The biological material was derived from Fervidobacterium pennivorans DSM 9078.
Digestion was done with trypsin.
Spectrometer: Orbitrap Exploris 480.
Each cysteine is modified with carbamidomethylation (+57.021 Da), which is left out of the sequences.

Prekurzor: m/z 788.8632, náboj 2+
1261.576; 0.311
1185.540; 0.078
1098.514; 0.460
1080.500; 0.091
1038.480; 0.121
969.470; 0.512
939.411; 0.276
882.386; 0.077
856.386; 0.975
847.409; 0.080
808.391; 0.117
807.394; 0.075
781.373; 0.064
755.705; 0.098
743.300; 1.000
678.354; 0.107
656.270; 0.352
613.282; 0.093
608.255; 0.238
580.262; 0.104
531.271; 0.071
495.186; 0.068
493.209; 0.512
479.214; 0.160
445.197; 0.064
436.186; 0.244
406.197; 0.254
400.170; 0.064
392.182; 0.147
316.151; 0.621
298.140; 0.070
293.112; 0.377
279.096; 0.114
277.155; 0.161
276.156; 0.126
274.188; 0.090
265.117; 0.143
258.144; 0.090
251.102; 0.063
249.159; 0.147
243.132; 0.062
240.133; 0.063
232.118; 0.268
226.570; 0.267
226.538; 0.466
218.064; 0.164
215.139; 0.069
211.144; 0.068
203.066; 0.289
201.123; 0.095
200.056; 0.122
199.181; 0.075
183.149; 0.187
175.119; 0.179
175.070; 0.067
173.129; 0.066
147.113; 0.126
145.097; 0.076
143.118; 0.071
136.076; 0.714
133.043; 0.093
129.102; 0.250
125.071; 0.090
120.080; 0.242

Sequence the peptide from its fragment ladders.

Precursor record: m/z 788.8632 | charge 2+ | neutral mass 1575.712 Da.

We read the y series from the C-terminus, starting from water plus a proton (19.018):
y1 147.113: +128.095 = K
y2 276.156: +129.043 = E
y3 436.186: +160.030 = C(+57.02)
y4 493.209: +57.023 = G
y5 656.270: +163.061 = Y
y6 743.300: +87.030 = S
y7 856.386: +113.086 = L/I
y8 969.470: +113.084 = L/I
y9 1098.514: +129.044 = E
y10 1261.576: +163.062 = Y
Beyond the last y ion, up to the whole peptide (MH+): 315.14 = an unassigned stretch

b series from the N-terminal end, starting value H+ (1.007):
b2 203.066: +202.059 = possibly A + M, or D + S
b3 316.151: +113.085 = L/I
b4 479.214: +163.063 = Y
b5 608.255: +129.041 = E

Combined: [202.059]LYELLSYGCEK. These steps give only the mass of each gap. Each L may be isoleucine.

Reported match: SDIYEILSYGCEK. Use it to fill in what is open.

The gap of 202.059 is SD, calculated 202.059.
Total: 1575.713 Da calculated, 1575.712 Da from the precursor.

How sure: near certain, 99%
Assignments: 743.30 -> y6+, 856.39 -> y7+, 136.08 -> imm Y, 316.15 -> b3+, 493.21 -> y4+, 969.47 -> y8+, 1098.51 -> y9+, 293.11 -> internal-YE, 656.27 -> y5+, 1261.58 -> y10+, 203.07 -> b2+, 406.20 -> internal-IYE, 129.10 -> y1-H2O+, 436.19 -> y3+, 608.26 -> b5+, 277.16 -> internal-IY, 479.21 -> b4+, 392.18 -> internal-DIY, 249.16 -> internal-IY-CO, 265.12 -> internal-YE-CO, 276.16 -> y2+, 147.11 -> y1+, 580.26 -> a5+, 201.12 -> internal-LS, 133.04 -> imm C(cam), 1080.50 -> y9-H2O+, 258.14 -> y2-H2O+, 298.14 -> b3-H2O+, 215.14 -> internal-EI-CO, 175.07 -> a2+, 173.13 -> internal-LS-CO, 251.10 -> internal-SY, 243.13 -> internal-EI